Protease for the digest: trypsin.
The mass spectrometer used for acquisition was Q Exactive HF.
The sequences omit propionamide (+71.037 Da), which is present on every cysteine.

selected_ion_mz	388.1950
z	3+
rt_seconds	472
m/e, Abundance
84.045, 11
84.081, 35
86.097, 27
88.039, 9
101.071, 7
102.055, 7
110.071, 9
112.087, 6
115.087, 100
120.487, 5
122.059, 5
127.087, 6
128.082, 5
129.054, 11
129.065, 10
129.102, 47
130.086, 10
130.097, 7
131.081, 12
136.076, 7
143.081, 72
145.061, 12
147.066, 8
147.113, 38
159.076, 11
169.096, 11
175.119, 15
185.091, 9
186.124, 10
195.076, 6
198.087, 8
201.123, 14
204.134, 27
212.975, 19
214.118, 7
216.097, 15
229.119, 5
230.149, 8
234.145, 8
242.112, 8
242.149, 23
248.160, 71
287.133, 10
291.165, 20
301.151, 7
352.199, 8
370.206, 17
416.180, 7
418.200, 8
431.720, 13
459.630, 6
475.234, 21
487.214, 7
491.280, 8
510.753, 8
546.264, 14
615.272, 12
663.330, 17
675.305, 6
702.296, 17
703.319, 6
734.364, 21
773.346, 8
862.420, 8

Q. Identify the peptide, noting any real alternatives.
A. {"AAASGAAGDKDTK": "99%"}

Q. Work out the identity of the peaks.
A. y1 at 147.113 | y2 at 248.160 | y4 at 491.280 | y6 at 663.330 | y7 at 734.364 | y9 at 862.420 | y9++ at 431.720 | y10++ at 475.234 | y11++ at 510.753 | y12++ at 546.264 | b2 at 143.081 | b3 at 214.118 | b4 at 301.151 | y1-H2O at 129.102 | y1-NH3 at 130.086 | y2-H2O at 230.149 | a2 at 115.087 | a3 at 186.124 | int GA-CO at 101.071 | int GA at 129.065 | int AS-CO at 131.081 | int SG at 145.061 | int AS at 159.076 | int ASG-H2O at 198.087 | int ASG at 216.097 | int AASG at 287.133 | int GDKD at 416.180 | immonium K-NH3 at 84.081 | immonium D at 88.039

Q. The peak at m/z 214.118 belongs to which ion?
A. Ion: b3. m/z: 214.118. Corresponds to the first 3 residues (AAA), charge 1+.

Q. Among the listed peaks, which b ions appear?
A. b2, b3 and b4.

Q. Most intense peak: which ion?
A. The identity of the m/z 115.087 peak is a2: the first 2 residues (AA), charge 1+, minus CO.